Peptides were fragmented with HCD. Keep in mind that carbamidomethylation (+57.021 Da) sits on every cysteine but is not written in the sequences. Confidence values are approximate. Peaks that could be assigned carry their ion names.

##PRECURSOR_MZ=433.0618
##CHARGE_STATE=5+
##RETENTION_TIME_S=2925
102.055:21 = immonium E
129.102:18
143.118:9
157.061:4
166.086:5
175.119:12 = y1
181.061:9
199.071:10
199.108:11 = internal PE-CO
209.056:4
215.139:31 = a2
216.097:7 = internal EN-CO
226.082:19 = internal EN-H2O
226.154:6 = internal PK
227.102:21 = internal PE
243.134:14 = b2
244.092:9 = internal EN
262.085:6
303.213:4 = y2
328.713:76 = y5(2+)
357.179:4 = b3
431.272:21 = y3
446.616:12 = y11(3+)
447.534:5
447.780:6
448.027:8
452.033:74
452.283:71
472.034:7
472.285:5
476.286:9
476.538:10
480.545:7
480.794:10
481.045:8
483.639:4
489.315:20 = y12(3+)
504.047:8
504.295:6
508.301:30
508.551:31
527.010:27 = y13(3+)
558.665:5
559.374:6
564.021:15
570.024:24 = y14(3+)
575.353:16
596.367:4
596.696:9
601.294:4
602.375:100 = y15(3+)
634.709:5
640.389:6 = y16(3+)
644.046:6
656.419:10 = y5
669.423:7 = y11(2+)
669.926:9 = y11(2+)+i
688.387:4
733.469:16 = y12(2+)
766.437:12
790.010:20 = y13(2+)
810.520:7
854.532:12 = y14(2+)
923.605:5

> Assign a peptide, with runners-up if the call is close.
LENPEIKIRILGEPKQKR [firm]

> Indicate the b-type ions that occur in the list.
b2 and b3.

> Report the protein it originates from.
Protein-glutamine gamma-glutamyltransferase 2 (TGM2, P21980), residues 584 to 601.